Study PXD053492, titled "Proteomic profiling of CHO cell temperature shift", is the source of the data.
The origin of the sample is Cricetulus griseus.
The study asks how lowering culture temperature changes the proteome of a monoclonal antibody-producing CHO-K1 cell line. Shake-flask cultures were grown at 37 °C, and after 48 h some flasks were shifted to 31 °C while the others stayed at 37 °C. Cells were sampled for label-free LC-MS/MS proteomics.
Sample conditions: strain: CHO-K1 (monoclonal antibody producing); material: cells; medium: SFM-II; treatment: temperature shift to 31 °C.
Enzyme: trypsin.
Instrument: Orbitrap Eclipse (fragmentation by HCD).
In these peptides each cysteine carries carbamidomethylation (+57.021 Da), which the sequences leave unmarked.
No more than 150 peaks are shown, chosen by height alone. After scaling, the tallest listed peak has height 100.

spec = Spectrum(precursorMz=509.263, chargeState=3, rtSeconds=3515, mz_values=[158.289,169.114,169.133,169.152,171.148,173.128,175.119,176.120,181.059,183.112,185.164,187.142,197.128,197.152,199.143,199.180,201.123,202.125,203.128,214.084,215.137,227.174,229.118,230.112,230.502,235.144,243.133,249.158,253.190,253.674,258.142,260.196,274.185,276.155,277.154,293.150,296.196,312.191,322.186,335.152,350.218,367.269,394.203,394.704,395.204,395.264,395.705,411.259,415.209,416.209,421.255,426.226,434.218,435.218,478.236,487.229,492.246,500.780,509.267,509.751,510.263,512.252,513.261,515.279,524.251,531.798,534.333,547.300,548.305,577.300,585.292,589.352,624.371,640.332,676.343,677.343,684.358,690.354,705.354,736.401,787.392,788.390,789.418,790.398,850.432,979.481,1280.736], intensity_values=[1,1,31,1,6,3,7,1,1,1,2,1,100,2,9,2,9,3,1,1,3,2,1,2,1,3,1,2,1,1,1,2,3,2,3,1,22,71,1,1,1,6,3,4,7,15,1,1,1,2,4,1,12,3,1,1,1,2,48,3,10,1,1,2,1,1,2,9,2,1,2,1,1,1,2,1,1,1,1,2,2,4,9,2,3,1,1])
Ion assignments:
y1 +R	175.119
y2 +V	274.185
y3 +C	434.218
y4 +L	547.300
y5 +E	676.343
b3 +VIH	350.218
b4 +A	421.255
b7 +LSD	736.401
b8 +N	850.432
b9 +E	979.481
y3-H2O	416.209
a2	185.164
p+++	509.267
y1 iso1	176.120
y3 iso1	435.218
y4 iso1	548.305
y5 iso1	677.343
Top candidate: VIHALSDNELCVR (90%)
Molecular formula: C64H108N20O21S
Bonds covered: 8 of 12
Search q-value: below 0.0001
Observed mass: 1524.767 Da
Order not shown by the fragments: V1-H3, L5-D7